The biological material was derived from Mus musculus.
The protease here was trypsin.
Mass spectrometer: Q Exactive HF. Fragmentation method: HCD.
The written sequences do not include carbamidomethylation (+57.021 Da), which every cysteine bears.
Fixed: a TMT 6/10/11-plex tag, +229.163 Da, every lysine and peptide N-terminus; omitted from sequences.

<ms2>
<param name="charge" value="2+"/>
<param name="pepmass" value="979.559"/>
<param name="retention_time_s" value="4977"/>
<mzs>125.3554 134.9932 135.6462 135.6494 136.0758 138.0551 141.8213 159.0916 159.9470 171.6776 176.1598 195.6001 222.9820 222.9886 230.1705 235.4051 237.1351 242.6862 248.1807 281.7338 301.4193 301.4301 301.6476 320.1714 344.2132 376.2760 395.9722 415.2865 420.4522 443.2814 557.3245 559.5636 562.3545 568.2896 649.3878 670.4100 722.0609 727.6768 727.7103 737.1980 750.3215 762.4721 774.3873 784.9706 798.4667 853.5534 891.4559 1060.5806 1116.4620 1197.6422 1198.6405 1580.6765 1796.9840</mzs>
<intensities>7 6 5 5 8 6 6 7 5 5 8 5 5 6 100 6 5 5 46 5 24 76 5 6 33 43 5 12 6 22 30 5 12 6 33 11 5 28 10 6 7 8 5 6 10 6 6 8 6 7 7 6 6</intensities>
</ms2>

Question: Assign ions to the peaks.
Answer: whole tag = 230.17; y1 = 376.28; y3 = 649.39; b1 = 344.21; b3 = 557.32; b2 = 443.28; y2 = 562.35; a2 = 415.29; b4 = 670.41; b5 = 798.47; y4 = 762.47; immonium W = 159.09

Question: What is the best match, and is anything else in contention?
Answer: NVNIQNFHISWK (very strong, 99%)

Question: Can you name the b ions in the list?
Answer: b1, b2, b3, b4 and b5.

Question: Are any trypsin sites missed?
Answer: The peptide contains none.